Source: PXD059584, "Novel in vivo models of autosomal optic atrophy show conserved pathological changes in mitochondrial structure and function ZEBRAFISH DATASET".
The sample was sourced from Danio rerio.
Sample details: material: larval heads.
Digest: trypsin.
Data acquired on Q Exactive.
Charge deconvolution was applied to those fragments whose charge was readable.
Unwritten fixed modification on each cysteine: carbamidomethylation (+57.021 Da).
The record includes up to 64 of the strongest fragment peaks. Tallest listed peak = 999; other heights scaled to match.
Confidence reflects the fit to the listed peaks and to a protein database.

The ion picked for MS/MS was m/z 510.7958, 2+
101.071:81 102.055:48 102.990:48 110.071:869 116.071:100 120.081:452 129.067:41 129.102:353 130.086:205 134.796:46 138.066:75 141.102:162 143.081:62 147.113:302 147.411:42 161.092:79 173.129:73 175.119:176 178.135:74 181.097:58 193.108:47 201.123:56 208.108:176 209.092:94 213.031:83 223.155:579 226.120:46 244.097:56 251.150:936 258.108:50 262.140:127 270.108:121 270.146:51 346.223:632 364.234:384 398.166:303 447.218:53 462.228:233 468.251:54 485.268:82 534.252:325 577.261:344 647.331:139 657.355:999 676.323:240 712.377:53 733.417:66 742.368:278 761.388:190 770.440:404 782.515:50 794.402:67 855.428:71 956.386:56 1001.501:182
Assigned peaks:
mz,ion
147.113,y1
657.355,y6
770.440,y7
251.150,b2
364.234,b3
761.388,b7
129.102,y1-18
130.086,y1-17
485.268,y4-18
346.223,b3-18
223.155,a2
270.108,internal PGD
398.166,internal PGDQ
101.071,immonium Q
110.071,immonium H
Call: HLIPGDQIK
Match probability: 95%
Also possible: none close
Chemical formula: C46H77N13O13; Matched intensity: 59%; Bonds covered: 4 of 8; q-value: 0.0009; Organism: Danio rerio